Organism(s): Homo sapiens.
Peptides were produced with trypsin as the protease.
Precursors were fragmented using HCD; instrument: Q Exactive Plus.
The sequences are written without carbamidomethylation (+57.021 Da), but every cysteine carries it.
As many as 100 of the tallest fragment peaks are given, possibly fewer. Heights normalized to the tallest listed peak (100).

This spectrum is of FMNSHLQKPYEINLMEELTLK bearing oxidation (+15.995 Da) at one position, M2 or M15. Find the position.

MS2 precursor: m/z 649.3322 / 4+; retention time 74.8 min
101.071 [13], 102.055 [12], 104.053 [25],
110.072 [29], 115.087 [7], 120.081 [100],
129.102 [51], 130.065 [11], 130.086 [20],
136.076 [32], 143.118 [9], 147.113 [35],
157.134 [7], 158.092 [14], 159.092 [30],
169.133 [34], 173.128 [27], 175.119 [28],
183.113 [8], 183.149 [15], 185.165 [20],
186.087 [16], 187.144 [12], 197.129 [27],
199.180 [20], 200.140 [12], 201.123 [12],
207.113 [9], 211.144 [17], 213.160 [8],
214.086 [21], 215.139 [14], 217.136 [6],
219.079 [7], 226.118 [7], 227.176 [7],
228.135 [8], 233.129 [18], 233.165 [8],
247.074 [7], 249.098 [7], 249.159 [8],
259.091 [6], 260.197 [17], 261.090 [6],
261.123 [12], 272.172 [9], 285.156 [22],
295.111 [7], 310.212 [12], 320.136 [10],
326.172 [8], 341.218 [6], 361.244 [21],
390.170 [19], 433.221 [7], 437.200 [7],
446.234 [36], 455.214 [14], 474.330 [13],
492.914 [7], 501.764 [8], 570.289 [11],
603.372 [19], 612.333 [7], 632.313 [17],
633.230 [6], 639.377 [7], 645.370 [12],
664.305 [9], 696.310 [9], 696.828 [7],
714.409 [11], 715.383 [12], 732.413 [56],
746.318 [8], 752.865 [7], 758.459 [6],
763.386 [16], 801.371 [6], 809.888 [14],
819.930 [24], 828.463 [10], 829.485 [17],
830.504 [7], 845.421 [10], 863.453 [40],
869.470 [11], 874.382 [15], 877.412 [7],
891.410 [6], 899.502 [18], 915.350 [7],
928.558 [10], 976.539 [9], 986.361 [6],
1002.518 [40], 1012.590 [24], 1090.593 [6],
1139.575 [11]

Compatible with b13++ at 809.888, y7+ at 863.453 and b7+ at 874.382: M2. Not compatible: M15. The modification lies on M2, hence FM[+15.9949]NSHLQKPYEINLMEELTLK.

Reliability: almost certain
Ions assigned:
mz,ion
101.071,Imm-Q
102.055,Imm-E
104.053,Imm-M
110.072,Imm-H
120.081,Imm-F
129.102,y1-H2O+
130.086,y1-NH3+
136.076,Imm-Y
147.113,y1+
260.197,y2+
295.111,b2+
341.218,internal INL
361.244,y3+
474.330,y4+
603.372,y5+
714.409,y6-H2O+
715.383,y6-NH3+
732.413,y6+
752.865,b12++
801.371,b13-NH3++
809.888,b13++
863.453,y7+
874.382,b7+
976.539,y8+